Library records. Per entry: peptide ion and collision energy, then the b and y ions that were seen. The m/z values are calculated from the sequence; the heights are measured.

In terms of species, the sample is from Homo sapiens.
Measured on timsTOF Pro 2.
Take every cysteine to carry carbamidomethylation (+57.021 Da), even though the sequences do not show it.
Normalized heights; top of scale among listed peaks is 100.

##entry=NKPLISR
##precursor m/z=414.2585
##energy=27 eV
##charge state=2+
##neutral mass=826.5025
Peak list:
243.1452 6 b2
262.1510 2 y2
375.2350 4 y3
488.3191 12 y4
585.3719 100 y5
713.4669 3 y6
$$$$

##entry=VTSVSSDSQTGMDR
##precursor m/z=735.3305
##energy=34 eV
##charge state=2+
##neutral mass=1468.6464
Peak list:
288.1554 37 b3
290.1459 49 y2
387.2238 17 b4
474.2558 26 b5
478.2079 65 y4
561.2878 44 b6
579.2555 37 y5
676.3148 28 b7
707.3141 36 y6
763.3469 35 b8
794.3461 100 y7
891.4054 39 b9
909.3730 39 y8
992.4531 15 b10
996.4051 44 y9
1049.4746 25 b11
1083.4371 85 y10
1182.5055 17 y11
1269.5376 17 y12
1370.5852 36 y13
$$$$

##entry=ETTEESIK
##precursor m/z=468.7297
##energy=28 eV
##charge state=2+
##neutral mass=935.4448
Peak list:
260.1969 45 y2
347.2289 15 y3
476.2715 35 y4
590.2304 30 b5
605.3141 36 y5
706.3618 100 y6
807.4094 37 y7
$$$$

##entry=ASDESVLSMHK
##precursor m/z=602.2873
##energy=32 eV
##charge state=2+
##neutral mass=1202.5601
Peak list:
284.1717 71 y2
403.1460 17 b4
415.2122 32 y3
490.1780 27 b5
502.2442 47 y4
589.2464 66 b6
615.3283 100 y5
702.3304 34 b7
714.3967 85 y6
801.4287 80 y7
930.4713 65 y8
1045.4983 21 y9
1057.4619 22 b10
1132.5303 34 y10
$$$$

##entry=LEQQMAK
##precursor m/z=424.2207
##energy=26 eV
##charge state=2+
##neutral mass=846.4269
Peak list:
218.1499 29 y2
243.1339 20 b2
349.1904 25 y3
371.1925 34 b3
477.2490 14 y4
605.3076 70 y5
630.2916 25 b5
701.3287 22 b6
734.3502 100 y6
$$$$